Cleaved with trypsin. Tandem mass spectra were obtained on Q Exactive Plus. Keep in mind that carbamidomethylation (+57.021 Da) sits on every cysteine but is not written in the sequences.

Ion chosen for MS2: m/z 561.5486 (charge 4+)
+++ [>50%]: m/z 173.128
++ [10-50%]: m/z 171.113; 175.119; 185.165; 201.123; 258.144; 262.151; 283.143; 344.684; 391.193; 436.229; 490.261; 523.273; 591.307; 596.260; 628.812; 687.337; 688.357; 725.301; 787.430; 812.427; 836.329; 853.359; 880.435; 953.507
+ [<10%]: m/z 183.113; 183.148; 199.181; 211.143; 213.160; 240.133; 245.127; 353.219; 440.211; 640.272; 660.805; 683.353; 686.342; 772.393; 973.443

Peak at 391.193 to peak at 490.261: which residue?
With a residue mass of 99.068, valine (V) matches the gap of 99.068.

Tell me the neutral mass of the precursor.
With 1.00728 as the proton mass, (m/z − 1.00728) × 4 = 2242.165 Da.

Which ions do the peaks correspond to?
LG internal = 171.113, a2+ = 173.128, y1+ = 175.119, b2-H2O+ = 183.113, b2+ = 201.123, EK-H2O internal = 240.133, y2-NH3+ = 245.127, EK internal = 258.144, y2+ = 262.151, y6++ = 344.684, b4-H2O+ = 353.219, y3+ = 391.193, y4+ = 490.261, y5+ = 591.307, y6+ = 688.357, y13++ = 772.393, y7+ = 787.430, y15++ = 880.435

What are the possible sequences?
1) SLLGLSEEKRPMDVPTVESR (0.99)

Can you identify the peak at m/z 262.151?
The ion y2+ accounts for m/z 262.151: the last 2 residues (SR), charge 1+.

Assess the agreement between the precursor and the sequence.
Theory gives m/z 561.5480; the error is then +1.1 ppm.